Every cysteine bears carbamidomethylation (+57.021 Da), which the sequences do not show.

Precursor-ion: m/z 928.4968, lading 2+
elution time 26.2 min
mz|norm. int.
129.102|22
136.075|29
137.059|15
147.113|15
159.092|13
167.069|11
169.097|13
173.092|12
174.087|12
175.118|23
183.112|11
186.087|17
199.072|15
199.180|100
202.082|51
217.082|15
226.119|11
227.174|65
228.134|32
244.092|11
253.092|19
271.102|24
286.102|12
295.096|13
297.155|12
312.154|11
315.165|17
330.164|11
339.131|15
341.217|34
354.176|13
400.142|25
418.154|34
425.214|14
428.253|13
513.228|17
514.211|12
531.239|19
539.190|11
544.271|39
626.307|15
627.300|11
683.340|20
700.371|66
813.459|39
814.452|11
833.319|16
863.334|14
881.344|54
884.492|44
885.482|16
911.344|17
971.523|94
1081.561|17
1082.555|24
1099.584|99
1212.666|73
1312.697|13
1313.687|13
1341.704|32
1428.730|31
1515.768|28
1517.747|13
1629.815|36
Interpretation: IINSSEIQSAIRPAGQAT 0.99
Formula: C78H134N24O28
Theoretical neutral mass: 1854.9799 Da
Precursor mass error: -0.5 ppm
Explained intensity: 71%
Bonds covered: 11 of 17
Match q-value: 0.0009
Termini: one end was not made by the enzyme
Order taken from the database: P13-T18
Fragment annotation: y6 at 544.271 | y7 at 700.371 | y8 at 813.459 | y9 at 884.492 | y10 at 971.523 | y11 at 1099.584 | y12 at 1212.666 | y13 at 1341.704 | y14 at 1428.730 | y15 at 1515.768 | y16 at 1629.815 | b2 at 227.174 | b3 at 341.217 | b4 at 428.253 | y2-H2O at 173.092 | y7-NH3 at 683.340 | y11-H2O at 1081.561 | y11-NH3 at 1082.555 | b6-H2O at 626.307 | b6-NH3 at 627.300 | a2 at 199.180 | internal PA at 169.097 | internal NS-CO at 174.087 | internal GQ at 186.087 | internal SE-H2O at 199.072 | internal NS at 202.082 | internal SE at 217.082 | internal PAG at 226.119 | internal IN at 228.134 | internal INS-H2O at 297.155 | internal SEI-H2O at 312.154 | internal INS at 315.165 | internal SEI at 330.164 | internal PAGQ at 354.176 | internal NSSE at 418.154 | internal PAGQA at 425.214

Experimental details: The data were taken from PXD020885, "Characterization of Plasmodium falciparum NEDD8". Derived from Saccharomyces cerevisiae. Sample details: strain: BY4741; material: anti-HA immunoprecipitate of cell lysate; genotype: rub1 deletion expressing HA-tagged P. falciparum NEDD8; treatment: anti-HA immunoprecipitation; medium: YPD; extract: in-gel tryptic digest. The enzyme used for digestion was trypsin. Instrument = Q Exactive HF; fragmentation = HCD.